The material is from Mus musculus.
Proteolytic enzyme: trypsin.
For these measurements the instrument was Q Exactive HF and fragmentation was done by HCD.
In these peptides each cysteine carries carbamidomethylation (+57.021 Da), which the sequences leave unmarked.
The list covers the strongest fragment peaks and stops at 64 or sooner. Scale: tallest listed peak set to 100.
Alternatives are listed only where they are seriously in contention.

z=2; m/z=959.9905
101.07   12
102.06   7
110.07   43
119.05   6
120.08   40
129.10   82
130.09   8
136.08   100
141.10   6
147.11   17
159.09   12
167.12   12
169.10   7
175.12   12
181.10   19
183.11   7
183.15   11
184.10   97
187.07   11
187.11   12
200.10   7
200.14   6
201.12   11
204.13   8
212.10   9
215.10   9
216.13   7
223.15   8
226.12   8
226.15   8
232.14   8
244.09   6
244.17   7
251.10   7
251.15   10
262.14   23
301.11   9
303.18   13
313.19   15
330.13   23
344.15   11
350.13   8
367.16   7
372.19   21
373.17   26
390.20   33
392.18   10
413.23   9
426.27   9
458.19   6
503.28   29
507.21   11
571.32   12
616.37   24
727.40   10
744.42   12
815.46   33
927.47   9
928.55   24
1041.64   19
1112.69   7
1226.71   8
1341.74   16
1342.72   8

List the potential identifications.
{"GEYK(+100.02)DNALLAQLIQDK": "confident, 99%"}

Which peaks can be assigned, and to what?
101.07 → Imm-Q
102.06 → Imm-E
129.10 → y1-H2O
130.09 → y1-NH3
136.08 → Imm-Y
147.11 → y1
187.07 → b2
262.14 → y2
301.11 → internal DNA
313.19 → internal LAQ
350.13 → b3
372.19 → y3-H2O
373.17 → y3-NH3
390.20 → y3
426.27 → internal LLAQ
458.19 → internal K(+100.02)DN
503.28 → y4
507.21 → internal YK(+100.02)D
616.37 → y5
727.40 → y6-NH3
744.42 → y6
815.46 → y7
928.55 → y8
1041.64 → y9
1226.71 → y11
1341.74 → y12

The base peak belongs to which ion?
The identity of the m/z 136.08 peak is Imm-Y: the immonium ion of tyrosine.

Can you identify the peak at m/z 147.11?
Ion y1 is the peak at m/z 147.11: the last residue (K), charge 1+.

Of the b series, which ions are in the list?
b2 and b3.

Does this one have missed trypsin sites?
It has none.